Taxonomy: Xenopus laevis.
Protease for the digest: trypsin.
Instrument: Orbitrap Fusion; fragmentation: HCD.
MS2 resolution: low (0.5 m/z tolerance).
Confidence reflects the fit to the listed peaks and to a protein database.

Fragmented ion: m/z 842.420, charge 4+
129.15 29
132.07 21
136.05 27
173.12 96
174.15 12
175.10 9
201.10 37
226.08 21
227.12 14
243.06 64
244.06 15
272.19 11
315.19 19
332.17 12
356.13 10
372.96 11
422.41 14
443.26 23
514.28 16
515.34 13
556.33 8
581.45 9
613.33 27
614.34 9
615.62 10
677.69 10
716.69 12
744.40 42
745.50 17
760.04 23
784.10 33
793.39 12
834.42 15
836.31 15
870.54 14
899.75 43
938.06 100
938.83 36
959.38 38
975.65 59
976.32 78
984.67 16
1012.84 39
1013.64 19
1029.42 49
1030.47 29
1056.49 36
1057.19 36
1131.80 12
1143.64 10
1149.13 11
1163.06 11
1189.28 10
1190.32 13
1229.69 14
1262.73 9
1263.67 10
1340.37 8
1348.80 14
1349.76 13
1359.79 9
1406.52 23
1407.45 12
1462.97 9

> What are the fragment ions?
136.05 immonium Y
173.12 a2
175.10 y1
201.10 b2
272.19 y2
315.19 b3
372.96 y6^2
422.41 y7^2 or b8^2
443.26 b4
514.28 y4
556.33 b5
613.33 y5
614.34 y5 iso1
716.69 y18^3
744.40 y6
745.50 y6 iso1
834.42 b14^2
899.75 y23^3
938.06 y24^3
975.65 y25^3
1029.42 y9
1030.47 y9 iso1
1056.49 y27^3
1131.80 y19^2
1189.28 y20^2 or b21-H2O^2
1229.69 y11
1262.73 y21^2 or b22^2
1348.80 y23^2
1406.52 y24^2
1462.97 y25^2

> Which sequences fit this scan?
TVNQIDGDFDDYKREVLESLGEVMVNKPR
Match confidence: very strong, 99%

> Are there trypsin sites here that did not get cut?
Count: 2. Location: after K13 and R14.

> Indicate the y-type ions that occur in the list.
y1, y2, y4, y5, y6, y9, y11, y18, y19, y23, y24, y25 and y27.